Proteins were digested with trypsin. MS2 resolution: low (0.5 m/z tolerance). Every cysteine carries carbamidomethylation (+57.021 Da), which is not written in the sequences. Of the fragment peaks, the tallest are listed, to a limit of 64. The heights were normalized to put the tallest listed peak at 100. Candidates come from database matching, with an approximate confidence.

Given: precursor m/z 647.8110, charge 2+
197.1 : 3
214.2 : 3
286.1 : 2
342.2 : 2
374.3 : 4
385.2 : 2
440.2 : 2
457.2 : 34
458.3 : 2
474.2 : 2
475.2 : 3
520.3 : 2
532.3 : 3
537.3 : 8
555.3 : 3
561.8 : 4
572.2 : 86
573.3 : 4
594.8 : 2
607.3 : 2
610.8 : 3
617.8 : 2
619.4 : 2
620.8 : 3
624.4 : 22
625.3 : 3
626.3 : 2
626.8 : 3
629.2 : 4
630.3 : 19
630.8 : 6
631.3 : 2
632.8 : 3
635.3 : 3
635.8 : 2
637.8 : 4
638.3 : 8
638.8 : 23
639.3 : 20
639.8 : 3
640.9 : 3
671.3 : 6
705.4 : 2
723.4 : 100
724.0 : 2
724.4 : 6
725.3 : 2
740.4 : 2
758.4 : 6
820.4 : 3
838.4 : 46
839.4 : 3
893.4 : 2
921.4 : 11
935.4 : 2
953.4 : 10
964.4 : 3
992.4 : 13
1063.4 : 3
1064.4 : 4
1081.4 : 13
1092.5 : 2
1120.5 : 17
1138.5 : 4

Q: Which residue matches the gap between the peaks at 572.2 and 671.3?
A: Delta = 99.1; match: valine (V) (residue mass 99.1).

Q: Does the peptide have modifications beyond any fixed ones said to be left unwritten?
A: No, none to report.

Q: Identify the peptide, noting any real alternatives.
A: GRQDDVSYAQR, 0.99

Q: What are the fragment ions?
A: y6 at 723.4, b5 at 572.2, y7 at 838.4, b4 at 457.2, precursor-H2O^2+ at 638.8, y5 at 624.4, b10 at 1120.5, y9 at 1081.4, b9 at 992.4, b8 at 921.4, y8 at 953.4, y4 at 537.3, b7 at 758.4, b6 at 671.3, b5 isotope at 573.3, y3 at 374.3, b2 at 214.2, b2-NH3 at 197.1, y7 isotope at 839.4, y5 isotope at 625.3, b5-NH3 at 555.3, y7-H2O at 820.4, a9 at 964.4, y9-H2O at 1063.4, y4-NH3 at 520.3, y10^2+ at 619.4, y6-H2O at 705.4, a8 at 893.4, y5-NH3 at 607.3, b3 at 342.2, a10 at 1092.5, b7-H2O at 740.4, y8-H2O at 935.4, b4 isotope at 458.3, b4-NH3 at 440.2